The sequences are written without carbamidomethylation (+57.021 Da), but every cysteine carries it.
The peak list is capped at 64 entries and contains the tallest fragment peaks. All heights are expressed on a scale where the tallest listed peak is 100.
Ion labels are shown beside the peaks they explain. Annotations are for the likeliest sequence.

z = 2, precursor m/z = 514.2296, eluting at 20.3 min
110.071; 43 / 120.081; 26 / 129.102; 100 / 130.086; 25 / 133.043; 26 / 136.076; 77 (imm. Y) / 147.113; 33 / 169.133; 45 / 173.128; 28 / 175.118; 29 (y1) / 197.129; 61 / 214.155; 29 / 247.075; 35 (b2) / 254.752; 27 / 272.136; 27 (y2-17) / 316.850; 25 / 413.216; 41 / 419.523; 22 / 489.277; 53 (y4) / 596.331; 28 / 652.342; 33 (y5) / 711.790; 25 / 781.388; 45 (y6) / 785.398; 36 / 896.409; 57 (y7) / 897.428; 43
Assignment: MDEYSINR
Chance of being right: 99%
Modified residues: none
Calculated monoisotopic mass: 1026.4440 Da
Share of listed intensity explained: 35%
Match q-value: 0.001

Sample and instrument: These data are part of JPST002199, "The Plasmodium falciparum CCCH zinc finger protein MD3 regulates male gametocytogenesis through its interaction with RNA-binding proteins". Sample details: organism: Plasmodium falciparum. The protease used was trypsin. Fragmentation = HCD.